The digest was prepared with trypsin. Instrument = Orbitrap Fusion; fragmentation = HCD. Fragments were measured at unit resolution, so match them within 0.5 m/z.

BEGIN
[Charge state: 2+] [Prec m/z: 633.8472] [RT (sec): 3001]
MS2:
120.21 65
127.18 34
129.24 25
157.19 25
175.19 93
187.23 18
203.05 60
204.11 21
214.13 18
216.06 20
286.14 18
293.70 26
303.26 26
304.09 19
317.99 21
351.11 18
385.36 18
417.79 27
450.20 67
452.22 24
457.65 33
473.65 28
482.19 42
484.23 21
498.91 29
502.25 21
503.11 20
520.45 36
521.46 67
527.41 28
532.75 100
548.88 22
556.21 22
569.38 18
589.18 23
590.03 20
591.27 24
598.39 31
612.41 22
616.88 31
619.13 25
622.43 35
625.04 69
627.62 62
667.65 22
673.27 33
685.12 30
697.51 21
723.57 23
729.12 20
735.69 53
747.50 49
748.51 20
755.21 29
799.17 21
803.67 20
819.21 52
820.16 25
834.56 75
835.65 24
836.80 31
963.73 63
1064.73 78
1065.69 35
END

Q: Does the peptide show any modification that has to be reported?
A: Modifications to report: none.

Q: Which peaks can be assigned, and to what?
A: y2 +KR = 303.26 | y3 +F = 450.20 | y4 +A = 521.46 | y5^2 +L = 317.99 | y6 +L = 747.50 | y7 +S = 834.56 | y7^2 = 417.79 | y8 +E = 963.73 | y9 +T = 1064.73 | y9^2 = 532.75 | y10^2 +M = 598.39 | b2 +AM = 203.05 | b5 +TES = 520.45 | y1-H2O = 157.19 | b3-H2O = 286.14 | b5-H2O = 502.25 | y1 or a2 = 175.19 | parent-H2O^2 = 625.04 | immonium F = 120.21 | y6 13C = 748.51 | y7 13C = 835.65 | y9 13C = 1065.69

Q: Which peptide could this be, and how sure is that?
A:
  AMTESLLAFKR - almost certain

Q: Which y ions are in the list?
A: y2, y3, y4, y5, y6, y7, y8, y9 and y10.

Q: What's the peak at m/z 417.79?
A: m/z 417.79 corresponds to y7^2, i.e. the last 7 residues (SLLAFKR), charge 2+.